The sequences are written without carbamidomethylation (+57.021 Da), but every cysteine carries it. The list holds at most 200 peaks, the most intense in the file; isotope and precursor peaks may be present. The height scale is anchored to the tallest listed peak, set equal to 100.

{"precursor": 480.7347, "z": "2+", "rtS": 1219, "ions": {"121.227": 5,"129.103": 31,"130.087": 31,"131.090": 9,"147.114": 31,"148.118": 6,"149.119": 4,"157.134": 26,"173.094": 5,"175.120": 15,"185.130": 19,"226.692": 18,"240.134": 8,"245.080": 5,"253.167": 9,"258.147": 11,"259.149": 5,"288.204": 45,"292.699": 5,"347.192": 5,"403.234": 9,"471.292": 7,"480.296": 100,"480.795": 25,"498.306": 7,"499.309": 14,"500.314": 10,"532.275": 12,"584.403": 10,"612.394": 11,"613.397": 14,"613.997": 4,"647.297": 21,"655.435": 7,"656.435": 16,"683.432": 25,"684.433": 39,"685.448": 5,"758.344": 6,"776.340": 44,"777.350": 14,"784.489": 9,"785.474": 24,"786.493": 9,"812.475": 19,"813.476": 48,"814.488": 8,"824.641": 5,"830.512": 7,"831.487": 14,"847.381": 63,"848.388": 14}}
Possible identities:
  IAEDEDLR - 0.99
PTMs: none
Molecular formula: C39H65N11O17
Monoisotopic mass: 959.4560 Da
Precursor mass error: -1.2 ppm
Matched intensity: 32%
Backbone bonds with an ion: 7 of 7
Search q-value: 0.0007
Protein's organism: Homo sapiens
Observed mass: 959.455 Da
Cleavage: one end was not made by the enzyme
Annotation:
847.381 → y7
288.204 → y2
776.340 → y6
157.134 → a2
647.297 → y5
185.130 → b2
175.120 → y1
777.350 → y6 13C
848.388 → y7 13C
532.275 → y4
403.234 → y3
758.344 → y6-H2O

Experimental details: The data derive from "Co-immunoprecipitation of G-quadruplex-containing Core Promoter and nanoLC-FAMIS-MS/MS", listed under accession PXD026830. Source organism: Homo sapiens. Recorded for this sample: strain: HEK293T; material: nuclear extract; extract: pull-down with biotinylated G4-containing core promoter DNA; treatment: vehicle (DMSO). Protein digestion was performed with trypsin. The instrument in this experiment was Orbitrap Exploris 480; ions were fragmented by HCD.